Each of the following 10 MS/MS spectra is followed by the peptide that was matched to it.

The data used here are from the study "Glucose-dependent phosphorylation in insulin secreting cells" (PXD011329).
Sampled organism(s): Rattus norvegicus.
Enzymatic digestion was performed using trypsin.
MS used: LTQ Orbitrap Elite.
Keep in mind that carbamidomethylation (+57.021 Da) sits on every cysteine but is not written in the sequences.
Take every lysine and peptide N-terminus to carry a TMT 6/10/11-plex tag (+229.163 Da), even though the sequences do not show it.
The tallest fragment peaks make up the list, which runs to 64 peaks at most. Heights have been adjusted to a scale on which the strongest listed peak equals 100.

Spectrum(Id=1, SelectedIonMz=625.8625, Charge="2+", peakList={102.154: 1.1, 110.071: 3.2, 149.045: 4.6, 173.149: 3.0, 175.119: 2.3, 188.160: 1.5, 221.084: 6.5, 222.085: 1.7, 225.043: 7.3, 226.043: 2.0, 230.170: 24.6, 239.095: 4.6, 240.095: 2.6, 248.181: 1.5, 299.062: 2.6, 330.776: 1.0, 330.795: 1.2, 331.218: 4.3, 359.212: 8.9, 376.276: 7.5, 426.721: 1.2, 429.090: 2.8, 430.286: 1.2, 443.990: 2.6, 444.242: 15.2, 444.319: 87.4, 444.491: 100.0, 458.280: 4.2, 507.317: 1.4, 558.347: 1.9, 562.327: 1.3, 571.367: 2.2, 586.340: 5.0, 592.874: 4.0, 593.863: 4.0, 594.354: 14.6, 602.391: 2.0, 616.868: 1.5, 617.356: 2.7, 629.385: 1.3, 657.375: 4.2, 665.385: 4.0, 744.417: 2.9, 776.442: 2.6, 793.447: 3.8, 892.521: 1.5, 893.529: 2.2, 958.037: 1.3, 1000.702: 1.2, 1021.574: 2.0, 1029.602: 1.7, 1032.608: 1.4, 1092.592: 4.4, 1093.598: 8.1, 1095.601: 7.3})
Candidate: EVQASMK (almost certain)
Intensity explained: 24%
Peak annotations:
* 230.170 = intact tag
* 331.218 = a1
* 359.212 = b1
* 376.276 = y1
* 430.286 = a2
* 458.280 = b2
* 507.317 = y2
* 558.347 = a3
* 586.340 = b3
* 594.354 = y3
* 617.356 = prec-NH3^2
* 629.385 = a4
* 657.375 = b4
* 665.385 = y4
* 744.417 = b5
* 793.447 = y5
* 892.521 = y6

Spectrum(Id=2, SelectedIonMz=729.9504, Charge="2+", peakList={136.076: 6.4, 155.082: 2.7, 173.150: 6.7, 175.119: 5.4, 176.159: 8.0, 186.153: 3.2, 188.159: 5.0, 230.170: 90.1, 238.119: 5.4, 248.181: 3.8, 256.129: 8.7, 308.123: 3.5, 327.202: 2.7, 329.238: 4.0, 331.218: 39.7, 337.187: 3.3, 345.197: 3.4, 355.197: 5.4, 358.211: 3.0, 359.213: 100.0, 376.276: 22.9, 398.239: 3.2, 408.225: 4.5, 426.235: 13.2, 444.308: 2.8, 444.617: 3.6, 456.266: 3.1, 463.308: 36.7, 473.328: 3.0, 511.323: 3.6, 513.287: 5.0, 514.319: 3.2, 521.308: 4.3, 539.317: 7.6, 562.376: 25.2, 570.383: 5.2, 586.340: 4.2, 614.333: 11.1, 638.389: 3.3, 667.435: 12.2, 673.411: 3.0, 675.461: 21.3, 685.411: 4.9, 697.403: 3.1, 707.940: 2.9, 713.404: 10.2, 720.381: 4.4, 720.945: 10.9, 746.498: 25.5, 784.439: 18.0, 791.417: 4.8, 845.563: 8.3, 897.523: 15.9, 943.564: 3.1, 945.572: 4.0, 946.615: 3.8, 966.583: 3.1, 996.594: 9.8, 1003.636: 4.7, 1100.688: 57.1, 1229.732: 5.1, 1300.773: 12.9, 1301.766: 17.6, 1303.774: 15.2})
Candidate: EPGTVALVSK (almost certain)
Intensity explained: 75%
Peak annotations:
* 155.082 = internal PG
* 230.170 = intact tag
* 238.119 = internal PGT-H2O
* 256.129 = internal PGT
* 331.218 = a1
* 355.197 = internal PGTV
* 359.213 = b1
* 376.276 = y1
* 426.235 = internal PGTVA
* 456.266 = b2
* 463.308 = y2
* 513.287 = b3
* 539.317 = internal PGTVAL
* 562.376 = y3
* 586.340 = a4
* 614.333 = b4
* 675.461 = y4
* 685.411 = a5
* 713.404 = b5
* 720.945 = prec-H2O^2
* 746.498 = y5
* 784.439 = b6
* 845.563 = y6
* 897.523 = b7
* 946.615 = y7
* 996.594 = b8
* 1003.636 = y8
* 1100.688 = y9

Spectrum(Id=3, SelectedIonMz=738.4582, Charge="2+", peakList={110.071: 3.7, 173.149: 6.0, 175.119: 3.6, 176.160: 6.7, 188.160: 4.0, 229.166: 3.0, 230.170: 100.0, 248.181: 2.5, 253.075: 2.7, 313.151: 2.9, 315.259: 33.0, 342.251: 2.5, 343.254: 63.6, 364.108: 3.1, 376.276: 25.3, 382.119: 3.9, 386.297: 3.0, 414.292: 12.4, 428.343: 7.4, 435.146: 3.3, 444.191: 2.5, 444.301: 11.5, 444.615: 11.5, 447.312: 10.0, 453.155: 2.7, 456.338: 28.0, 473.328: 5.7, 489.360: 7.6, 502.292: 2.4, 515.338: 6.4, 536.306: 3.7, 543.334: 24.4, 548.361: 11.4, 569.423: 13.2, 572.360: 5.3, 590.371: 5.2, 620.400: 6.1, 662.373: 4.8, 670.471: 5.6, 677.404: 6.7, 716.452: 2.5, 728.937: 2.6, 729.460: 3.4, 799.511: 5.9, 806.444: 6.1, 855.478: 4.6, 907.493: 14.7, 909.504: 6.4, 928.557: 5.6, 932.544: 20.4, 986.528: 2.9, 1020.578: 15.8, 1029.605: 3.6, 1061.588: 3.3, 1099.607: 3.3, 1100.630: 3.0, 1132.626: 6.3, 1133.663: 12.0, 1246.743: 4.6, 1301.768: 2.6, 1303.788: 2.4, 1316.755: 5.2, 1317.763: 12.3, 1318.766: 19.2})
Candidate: LIITEETAK (almost certain)
Intensity explained: 59%
Peak annotations:
* 230.170 = intact tag
* 315.259 = a1
* 343.254 = b1
* 376.276 = y1
* 428.343 = a2
* 447.312 = y2
* 456.338 = b2
* 548.361 = y3
* 569.423 = b3
* 670.471 = b4
* 677.404 = y4
* 729.460 = prec-H2O^2
* 799.511 = b5
* 806.444 = y5
* 907.493 = y6
* 928.557 = b6
* 1020.578 = y7
* 1029.605 = b7
* 1100.630 = b8
* 1133.663 = y8

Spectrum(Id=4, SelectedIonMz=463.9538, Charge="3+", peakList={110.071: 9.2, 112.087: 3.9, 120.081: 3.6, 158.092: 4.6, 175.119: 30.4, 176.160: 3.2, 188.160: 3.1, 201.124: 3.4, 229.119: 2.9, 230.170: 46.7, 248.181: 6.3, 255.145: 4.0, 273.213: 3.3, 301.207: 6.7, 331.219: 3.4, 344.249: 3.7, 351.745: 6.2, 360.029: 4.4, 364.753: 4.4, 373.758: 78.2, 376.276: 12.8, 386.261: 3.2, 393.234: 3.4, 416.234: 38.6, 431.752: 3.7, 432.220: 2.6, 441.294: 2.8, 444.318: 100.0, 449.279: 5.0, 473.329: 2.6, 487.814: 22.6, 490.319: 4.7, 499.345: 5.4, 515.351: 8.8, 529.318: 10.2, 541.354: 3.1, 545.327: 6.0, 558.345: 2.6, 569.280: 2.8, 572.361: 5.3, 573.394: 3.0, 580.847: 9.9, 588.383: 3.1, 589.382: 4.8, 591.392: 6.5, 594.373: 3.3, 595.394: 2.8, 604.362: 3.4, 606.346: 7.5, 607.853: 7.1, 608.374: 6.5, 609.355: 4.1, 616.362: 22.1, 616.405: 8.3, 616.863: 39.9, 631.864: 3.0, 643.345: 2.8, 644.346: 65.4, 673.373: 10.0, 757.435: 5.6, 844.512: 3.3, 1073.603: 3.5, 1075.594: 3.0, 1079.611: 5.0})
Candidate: ADIDLTKR (highly likely) or ADLDITKR (less likely)
Intensity explained: 49%
Peak annotations (top candidate):
* 112.087 = immonium R-NH3
* 158.092 = y1-NH3
* 175.119 = y1
* 201.124 = internal DI-CO
* 229.119 = internal DI
* 230.170 = intact tag
* 273.213 = a1
* 301.207 = b1
* 364.753 = y4-H2O^2
* 373.758 = y4^2
* 416.234 = b2
* 487.814 = y6^2
* 515.351 = y2-NH3
* 529.318 = b3
* 545.327 = y7^2
* 608.374 = b7^2
* 644.346 = b4
* 757.435 = b5
* 844.512 = y5-NH3

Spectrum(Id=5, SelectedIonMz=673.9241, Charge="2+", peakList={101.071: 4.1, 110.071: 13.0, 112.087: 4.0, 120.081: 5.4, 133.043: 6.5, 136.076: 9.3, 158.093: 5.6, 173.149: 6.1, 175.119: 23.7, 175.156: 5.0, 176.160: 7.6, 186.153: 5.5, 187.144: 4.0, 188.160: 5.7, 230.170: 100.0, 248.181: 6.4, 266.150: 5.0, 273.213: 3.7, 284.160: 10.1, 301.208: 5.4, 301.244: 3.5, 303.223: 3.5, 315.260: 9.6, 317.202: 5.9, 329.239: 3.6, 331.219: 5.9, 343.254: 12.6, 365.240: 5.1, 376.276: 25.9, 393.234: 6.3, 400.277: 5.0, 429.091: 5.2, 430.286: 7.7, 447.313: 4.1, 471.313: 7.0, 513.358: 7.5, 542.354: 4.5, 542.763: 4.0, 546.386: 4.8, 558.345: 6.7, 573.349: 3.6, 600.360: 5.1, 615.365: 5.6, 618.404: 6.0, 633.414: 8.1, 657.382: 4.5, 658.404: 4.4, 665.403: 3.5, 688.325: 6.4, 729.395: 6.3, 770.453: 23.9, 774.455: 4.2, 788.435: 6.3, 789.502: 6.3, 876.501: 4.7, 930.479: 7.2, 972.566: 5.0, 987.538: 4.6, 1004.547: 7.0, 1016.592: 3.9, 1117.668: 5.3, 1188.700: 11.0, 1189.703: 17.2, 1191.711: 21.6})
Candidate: SLQGVSGLK (highly likely)
Intensity explained: 31%
Peak annotations:
* 101.071 = immonium Q
* 230.170 = intact tag
* 317.202 = b1
* 376.276 = y1
* 430.286 = b2
* 546.386 = y3
* 558.345 = b3
* 615.365 = b4
* 633.414 = y4
* 789.502 = y6

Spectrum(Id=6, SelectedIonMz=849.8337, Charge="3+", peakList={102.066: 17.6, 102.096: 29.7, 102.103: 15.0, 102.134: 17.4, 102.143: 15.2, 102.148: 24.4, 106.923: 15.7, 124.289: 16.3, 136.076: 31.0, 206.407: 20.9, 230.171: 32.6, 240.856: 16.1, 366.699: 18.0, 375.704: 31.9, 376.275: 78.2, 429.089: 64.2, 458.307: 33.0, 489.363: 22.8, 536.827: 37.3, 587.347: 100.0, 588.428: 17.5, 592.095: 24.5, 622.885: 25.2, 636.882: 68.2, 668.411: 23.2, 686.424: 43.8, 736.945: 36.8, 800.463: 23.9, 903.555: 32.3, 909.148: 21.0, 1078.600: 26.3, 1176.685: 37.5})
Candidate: KENIETVVTGSLDDLVK (highly likely)
Intensity explained: 47%
Peak annotations:
* 230.171 = intact tag
* 376.275 = y1
* 536.827 = b5^2
* 587.347 = b6^2
* 588.428 = y3
* 636.882 = b7^2
* 686.424 = b8^2
* 736.945 = b9^2
* 800.463 = y5-H2O
* 1176.685 = y9

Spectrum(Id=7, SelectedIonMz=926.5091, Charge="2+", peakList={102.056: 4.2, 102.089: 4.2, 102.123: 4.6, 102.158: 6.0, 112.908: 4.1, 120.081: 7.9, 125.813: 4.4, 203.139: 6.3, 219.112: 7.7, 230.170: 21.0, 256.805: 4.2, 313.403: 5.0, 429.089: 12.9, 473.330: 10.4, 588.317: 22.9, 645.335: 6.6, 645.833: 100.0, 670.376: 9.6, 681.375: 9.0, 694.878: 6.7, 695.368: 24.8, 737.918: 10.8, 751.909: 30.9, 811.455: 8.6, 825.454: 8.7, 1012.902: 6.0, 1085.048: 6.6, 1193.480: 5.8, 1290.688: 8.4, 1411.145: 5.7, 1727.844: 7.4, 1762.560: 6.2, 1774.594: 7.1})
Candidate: TQEKDDDVLFAL (highly likely)
Intensity explained: 59%
Peak annotations:
* 102.056 = immonium E
* 120.081 = immonium F
* 203.139 = y2
* 219.112 = internal FA
* 230.170 = intact tag
* 588.317 = b3
* 645.833 = b7^2
* 695.368 = b8^2
* 751.909 = b9^2
* 825.454 = b10^2

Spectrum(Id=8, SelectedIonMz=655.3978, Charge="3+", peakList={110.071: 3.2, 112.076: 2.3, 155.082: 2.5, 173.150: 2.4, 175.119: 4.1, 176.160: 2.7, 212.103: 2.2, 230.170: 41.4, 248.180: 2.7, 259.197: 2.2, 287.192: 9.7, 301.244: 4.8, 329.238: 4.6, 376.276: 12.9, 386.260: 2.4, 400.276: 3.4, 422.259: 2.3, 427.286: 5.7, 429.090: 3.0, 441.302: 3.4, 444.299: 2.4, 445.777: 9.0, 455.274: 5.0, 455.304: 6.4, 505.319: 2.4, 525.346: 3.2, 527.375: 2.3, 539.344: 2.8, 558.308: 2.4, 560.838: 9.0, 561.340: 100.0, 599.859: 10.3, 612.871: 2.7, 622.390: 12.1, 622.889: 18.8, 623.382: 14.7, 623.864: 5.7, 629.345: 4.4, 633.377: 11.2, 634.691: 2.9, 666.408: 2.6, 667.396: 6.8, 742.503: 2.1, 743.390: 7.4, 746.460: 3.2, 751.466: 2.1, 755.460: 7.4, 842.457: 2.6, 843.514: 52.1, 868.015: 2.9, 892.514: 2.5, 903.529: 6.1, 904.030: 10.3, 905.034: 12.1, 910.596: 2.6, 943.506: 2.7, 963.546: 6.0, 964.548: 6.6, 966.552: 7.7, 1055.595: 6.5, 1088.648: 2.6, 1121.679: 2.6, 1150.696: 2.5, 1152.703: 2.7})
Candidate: GPAPKPDPLAGEK (almost certain)
Intensity explained: 54%
Peak annotations:
* 230.170 = intact tag
* 259.197 = a1
* 287.192 = b1
* 376.276 = y1
* 422.259 = y6^2
* 427.286 = a3
* 455.304 = b5^2
* 505.319 = y2
* 561.340 = b7^2
* 633.377 = y4
* 666.408 = b9^2
* 667.396 = internal PKPD
* 746.460 = y5
* 755.460 = y10^2
* 843.514 = y6
* 1055.595 = y8
* 1121.679 = b7

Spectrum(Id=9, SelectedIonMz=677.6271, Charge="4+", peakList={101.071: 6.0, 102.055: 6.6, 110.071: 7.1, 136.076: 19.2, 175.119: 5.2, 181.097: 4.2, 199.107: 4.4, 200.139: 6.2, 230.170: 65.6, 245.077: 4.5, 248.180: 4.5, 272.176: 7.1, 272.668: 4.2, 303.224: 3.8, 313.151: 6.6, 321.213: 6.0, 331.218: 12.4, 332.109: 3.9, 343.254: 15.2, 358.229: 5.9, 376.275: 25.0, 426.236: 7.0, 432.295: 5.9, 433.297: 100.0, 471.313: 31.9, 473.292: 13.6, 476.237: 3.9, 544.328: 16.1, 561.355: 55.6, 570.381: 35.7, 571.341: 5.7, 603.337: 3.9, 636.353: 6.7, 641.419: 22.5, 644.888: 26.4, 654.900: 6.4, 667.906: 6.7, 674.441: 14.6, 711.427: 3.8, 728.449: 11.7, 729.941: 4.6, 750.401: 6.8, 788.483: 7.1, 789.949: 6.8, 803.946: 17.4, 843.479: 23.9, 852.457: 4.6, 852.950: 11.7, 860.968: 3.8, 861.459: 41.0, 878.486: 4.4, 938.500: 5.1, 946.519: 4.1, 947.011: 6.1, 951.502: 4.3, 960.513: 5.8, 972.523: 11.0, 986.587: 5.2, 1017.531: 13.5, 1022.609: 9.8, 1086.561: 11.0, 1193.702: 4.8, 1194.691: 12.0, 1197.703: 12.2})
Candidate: LQVASDENYKDPTNLQGK (almost certain)
Intensity explained: 78%
Peak annotations:
* 101.071 = immonium Q
* 102.055 = immonium E
* 136.076 = immonium Y
* 181.097 = internal PT-H2O
* 199.107 = internal PT
* 230.170 = intact tag
* 245.077 = internal DE
* 272.668 = y3-NH3^2
* 313.151 = internal PTN
* 332.109 = internal SDE
* 343.254 = b1
* 376.275 = y1
* 426.236 = internal PTNL
* 433.297 = y2
* 471.313 = b2
* 473.292 = internal KD
* 544.328 = y3-NH3
* 561.355 = y3
* 570.381 = b3
* 636.353 = internal YKD
* 641.419 = b4
* 674.441 = y4
* 711.427 = b5-NH3
* 728.449 = b5
* 729.941 = y9^2
* 750.401 = internal NYKD
* 788.483 = y5
* 803.946 = b10^2
* 843.479 = b6
* 852.457 = b11-H2O^2
* 852.950 = b11-NH3^2
* 861.459 = b11^2
* 951.502 = b13-H2O^2
* 960.513 = b13^2
* 972.523 = b7
* 986.587 = y7
* 1017.531 = b14^2
* 1086.561 = b8

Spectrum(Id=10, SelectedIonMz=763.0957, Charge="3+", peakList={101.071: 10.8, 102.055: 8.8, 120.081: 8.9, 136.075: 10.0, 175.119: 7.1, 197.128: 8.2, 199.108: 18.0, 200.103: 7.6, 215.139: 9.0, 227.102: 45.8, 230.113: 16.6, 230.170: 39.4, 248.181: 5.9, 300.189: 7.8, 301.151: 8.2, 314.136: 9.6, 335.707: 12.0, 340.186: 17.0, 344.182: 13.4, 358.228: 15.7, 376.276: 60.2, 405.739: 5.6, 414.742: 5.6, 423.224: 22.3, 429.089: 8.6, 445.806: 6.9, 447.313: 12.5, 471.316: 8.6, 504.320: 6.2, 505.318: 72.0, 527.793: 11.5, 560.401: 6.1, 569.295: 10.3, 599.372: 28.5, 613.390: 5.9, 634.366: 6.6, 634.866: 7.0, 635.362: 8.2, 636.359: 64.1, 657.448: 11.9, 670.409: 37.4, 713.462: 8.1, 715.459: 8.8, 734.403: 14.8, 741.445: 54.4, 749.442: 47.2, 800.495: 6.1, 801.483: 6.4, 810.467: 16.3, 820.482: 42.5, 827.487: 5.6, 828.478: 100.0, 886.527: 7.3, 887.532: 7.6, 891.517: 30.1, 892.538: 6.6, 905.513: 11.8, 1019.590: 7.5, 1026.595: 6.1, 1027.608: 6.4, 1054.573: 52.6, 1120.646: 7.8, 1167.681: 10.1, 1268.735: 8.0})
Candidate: QLQAASPELTQAALMEK (almost certain)
Intensity explained: 74%
Peak annotations:
* 101.071 = immonium Q
* 102.055 = immonium E
* 197.128 = internal LT-H2O
* 199.108 = internal PE-CO
* 200.103 = internal QA
* 215.139 = internal LT
* 227.102 = internal PE
* 230.113 = internal TQ
* 230.170 = intact tag
* 301.151 = internal TQA
* 314.136 = internal SPE
* 340.186 = internal PEL
* 344.182 = internal ELT
* 358.228 = b1
* 376.276 = y1
* 471.316 = b2
* 505.318 = y2
* 569.295 = internal PELTQ
* 599.372 = b3
* 636.359 = y3
* 670.409 = b4
* 741.445 = b5
* 749.442 = y4
* 810.467 = b6-H2O
* 820.482 = y5
* 828.478 = b6
* 891.517 = y6
* 1054.573 = b8